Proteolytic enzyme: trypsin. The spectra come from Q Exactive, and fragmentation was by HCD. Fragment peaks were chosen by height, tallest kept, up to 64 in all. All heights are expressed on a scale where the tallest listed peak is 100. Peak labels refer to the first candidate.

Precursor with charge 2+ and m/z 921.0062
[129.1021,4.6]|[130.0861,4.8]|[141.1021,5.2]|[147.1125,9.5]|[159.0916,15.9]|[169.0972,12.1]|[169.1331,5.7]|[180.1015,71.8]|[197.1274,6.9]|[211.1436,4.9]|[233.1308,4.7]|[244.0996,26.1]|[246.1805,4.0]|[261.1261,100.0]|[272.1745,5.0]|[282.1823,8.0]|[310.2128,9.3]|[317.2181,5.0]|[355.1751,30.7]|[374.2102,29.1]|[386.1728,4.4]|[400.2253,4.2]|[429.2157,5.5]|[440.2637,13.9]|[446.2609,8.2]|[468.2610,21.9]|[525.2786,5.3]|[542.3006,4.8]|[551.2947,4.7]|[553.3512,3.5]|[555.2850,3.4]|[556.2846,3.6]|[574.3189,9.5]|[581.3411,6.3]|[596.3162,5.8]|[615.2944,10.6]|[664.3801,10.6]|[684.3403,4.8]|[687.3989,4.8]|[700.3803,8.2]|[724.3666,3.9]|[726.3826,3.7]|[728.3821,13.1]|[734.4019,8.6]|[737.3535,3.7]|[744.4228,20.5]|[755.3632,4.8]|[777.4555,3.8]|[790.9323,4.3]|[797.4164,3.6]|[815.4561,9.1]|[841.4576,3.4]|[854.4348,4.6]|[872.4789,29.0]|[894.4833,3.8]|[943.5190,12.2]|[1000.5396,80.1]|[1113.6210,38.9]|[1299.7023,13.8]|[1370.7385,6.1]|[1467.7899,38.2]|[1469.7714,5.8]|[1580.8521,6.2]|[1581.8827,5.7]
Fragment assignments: {"y1-H2O": 129.1021, "y1-NH3": 130.0861, "internal PA-CO": 141.1021, "y1": 147.1125, "imm(W)": 159.0916, "internal PA": 169.0972, "b2-CH4SO": 197.1274, "internal LP": 211.1436, "a2": 233.1308, "y2": 246.1805, "b2": 261.1261, "internal LPA": 282.1823, "b3-CH4SO": 310.2128, "y3": 317.2181, "internal PAW": 355.1751, "b3": 374.2102, "internal M[Oxidation]LPA": 429.2157, "y4": 446.2609, "internal LPAW": 468.2610, "internal PAWLG": 525.2786, "b5": 542.3006, "y5": 574.3189, "internal PAWLGA": 596.3162, "b6-CH4SO": 664.3801, "y6": 687.3989, "a6": 700.3803, "b6": 728.3821, "y15++": 734.4019, "y7": 744.4228, "y16++": 790.9323, "y8": 815.4561, "b7": 841.4576, "y9": 872.4789, "y10": 943.5190, "y11": 1000.5396, "y12": 1113.6210, "y13": 1299.7023, "y14": 1370.7385, "y15": 1467.7899}
Best candidate: LM[Oxidation]LPAWLGAGAGLQEAVK - secure, 99%
Chemical formula: C84H137N21O23S
Calculated monoisotopic mass: 1839.9917 Da
Stretches of unproven order: L1-M2